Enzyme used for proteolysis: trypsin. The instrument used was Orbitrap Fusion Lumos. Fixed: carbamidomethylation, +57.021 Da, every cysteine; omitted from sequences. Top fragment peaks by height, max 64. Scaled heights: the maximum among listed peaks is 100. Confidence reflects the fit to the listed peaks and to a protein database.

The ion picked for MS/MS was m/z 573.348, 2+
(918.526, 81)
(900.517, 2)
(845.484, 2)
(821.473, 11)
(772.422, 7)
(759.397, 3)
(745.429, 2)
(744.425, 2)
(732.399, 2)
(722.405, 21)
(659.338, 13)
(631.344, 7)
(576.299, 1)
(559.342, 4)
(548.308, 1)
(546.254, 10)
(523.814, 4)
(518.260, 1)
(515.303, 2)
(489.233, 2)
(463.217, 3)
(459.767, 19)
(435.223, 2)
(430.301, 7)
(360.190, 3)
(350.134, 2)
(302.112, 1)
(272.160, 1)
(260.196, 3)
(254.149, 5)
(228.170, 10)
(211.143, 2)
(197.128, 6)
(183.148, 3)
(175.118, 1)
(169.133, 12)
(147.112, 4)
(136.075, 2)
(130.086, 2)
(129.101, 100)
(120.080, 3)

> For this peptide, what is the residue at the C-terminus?
Lysine, K.

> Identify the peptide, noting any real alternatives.
VKPVYEGILK (99%)

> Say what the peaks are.
129.101 → y1-18
130.086 → y1-17
136.075 → immonium Y
147.112 → y1
169.133 → internal PV-28
197.128 → internal PV
211.143 → b2-17
228.170 → b2
260.196 → y2
350.134 → internal YEG
360.190 → internal PVY
430.301 → y4
459.767 → y8^2
463.217 → internal YEGI
489.233 → internal PVYE
515.303 → y9-17^2
523.814 → y9^2
546.254 → internal PVYEG
559.342 → y5
659.338 → internal PVYEGI
722.405 → y6
821.473 → y7
900.517 → y8-18
918.526 → y8

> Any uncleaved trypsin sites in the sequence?
None were missed.